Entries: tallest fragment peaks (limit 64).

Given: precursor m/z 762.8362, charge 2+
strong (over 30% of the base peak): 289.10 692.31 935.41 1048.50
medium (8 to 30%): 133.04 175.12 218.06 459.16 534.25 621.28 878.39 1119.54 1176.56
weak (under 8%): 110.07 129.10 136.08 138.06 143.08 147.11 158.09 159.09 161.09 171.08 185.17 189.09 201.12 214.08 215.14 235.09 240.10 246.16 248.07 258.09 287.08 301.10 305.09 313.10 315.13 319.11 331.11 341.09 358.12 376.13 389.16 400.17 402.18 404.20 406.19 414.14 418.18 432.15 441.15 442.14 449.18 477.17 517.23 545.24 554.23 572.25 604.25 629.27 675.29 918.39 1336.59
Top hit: TSC(cam)GALGWASGAC(cam)AR
Probability: 99%
Modifications: carbamidomethylation on C3 and carbamidomethylation on C13 | Molecular formula: C61H97N21O21S2 | Precursor mass error: -2.0 ppm | Matched intensity: 80% | Backbone bonds with an ion: 12 of 14 | Organism: Spodoptera frugiperda | Neutral mass: 1523.658 Da
Peak labels: 133.04 = Imm-C(cam) | 158.09 = y1-NH3 | 159.09 = Imm-W | 161.09 = a2 | 171.08 = b2-H2O | 175.12 = y1 | 189.09 = b2 | 218.06 = internal-C(cam)G | 246.16 = y2 | 248.07 = internal-SC(cam) | 287.08 = internal-SC(cam)G-H2O | 289.10 = internal-C(cam)GA | 305.09 = internal-SC(cam)G | 331.11 = b3-H2O | 376.13 = internal-SC(cam)GA | 389.16 = y3-NH3 | 402.18 = internal-C(cam)GAL | 406.19 = y3 | 459.16 = b5-H2O | 534.25 = y5 | 572.25 = b6-H2O | 604.25 = y6-NH3 | 621.28 = y6 | 629.27 = b7-H2O | 675.29 = y7-NH3 | 692.31 = y7 | 878.39 = y8 | 918.39 = y9-NH3 | 935.41 = y9 | 1048.50 = y10 | 1119.54 = y11 | 1176.56 = y12 | 1336.59 = y13

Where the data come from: Species in the dataset: Spodoptera frugiperda and Trichoplusia ni. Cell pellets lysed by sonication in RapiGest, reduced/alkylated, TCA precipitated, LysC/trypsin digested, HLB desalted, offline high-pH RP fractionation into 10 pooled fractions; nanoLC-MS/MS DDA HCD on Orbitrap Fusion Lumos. Digest: trypsin. Peaks come from MaxQuant's processed lists, in which most multiply charged fragments are given as 1+.